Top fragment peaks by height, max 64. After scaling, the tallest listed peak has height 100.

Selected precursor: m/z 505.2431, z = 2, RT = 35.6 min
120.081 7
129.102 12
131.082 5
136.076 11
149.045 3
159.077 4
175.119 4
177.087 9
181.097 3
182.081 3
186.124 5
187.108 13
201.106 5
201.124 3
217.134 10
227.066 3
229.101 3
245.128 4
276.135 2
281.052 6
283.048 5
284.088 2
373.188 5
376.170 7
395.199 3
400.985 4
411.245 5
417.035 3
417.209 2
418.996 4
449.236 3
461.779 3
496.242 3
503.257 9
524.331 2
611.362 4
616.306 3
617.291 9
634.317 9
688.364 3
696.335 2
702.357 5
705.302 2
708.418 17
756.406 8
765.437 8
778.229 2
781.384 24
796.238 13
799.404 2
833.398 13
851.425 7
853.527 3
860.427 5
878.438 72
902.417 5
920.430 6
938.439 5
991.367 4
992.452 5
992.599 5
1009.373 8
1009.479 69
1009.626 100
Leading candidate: MPFQGSGKSA [very strong, 99%]
PTMs: none; Chemical formula: C43H68N12O14S; Share of listed intensity explained: 44%; Precursor neutral mass: 1008.472 Da; Residues whose order the peaks leave open: Q4-G5, S6-G7
Peak assignments:
mz,ion
120.081,Imm-F
159.077,y2-H2O
177.087,y2
201.106,a2
229.101,b2
373.188,internal PFQ
376.170,b3
449.236,y5
496.242,precursor-H2O 2+
616.306,y7-H2O
617.291,y7-NH3
634.317,y7
705.302,b7
781.384,y8
833.398,b8
860.427,y9-H2O
878.438,y9
902.417,b9-H2O
920.430,b9
1009.479,precursor

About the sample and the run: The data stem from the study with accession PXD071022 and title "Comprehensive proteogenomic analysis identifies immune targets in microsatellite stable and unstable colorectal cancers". The sample was taken from Homo sapiens. Sample conditions: material: primary tumor tissue (colon); clinical group: colorectal adenocarcinoma; extract: HLA class I peptides (W6/32 immunoprecipitation). Sample preparation did not include digestion with a protease. Measured on Orbitrap Ascend.